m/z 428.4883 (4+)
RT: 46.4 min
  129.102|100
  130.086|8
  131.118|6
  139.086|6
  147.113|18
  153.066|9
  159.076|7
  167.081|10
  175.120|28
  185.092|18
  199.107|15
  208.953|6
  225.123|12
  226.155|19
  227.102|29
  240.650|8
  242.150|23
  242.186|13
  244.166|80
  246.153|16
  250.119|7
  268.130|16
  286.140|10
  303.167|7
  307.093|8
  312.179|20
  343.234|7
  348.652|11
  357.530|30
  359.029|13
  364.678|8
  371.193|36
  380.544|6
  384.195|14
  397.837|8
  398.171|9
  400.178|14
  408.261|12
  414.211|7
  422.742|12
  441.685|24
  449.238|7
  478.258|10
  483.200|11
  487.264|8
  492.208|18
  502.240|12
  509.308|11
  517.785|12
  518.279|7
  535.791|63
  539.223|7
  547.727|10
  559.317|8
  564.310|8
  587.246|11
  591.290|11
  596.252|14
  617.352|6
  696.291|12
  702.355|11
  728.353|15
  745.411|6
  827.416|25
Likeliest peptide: KIPSTNPEVQHHVPK
Probability: 0.99
Monoisotopic mass: 1709.9213 Da
Precursor error: +1.6 ppm
Intensity explained: 48%
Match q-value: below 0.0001
Order not fixed by the main ion series: K1-I2, P3-N6
Annotation: 129.102 y1-H2O; 244.166 y2; 535.791 y9^2; 357.530 y9^3; 312.179 b6-H2O^2; 226.155 y2-H2O; 147.113 y1; 268.130 internal PST-H2O; 728.353 internal PEVQHH; 242.186 b2; 422.742 y7^2; 408.261 b4-H2O; 509.308 b5-H2O; 591.290 internal PEVQH; 478.258 y8-H2O^2; 286.140 internal PST; 130.086 y1-NH3; 487.264 y8^2; 240.650 y4^2; 343.234 y3; 745.411 y6; 617.352 y5

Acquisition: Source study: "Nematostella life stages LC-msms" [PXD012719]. The sample comes from Nematostella vectensis. Cleaved with trypsin. Mass spectrometer: Q Exactive. Fragmentation method: HCD.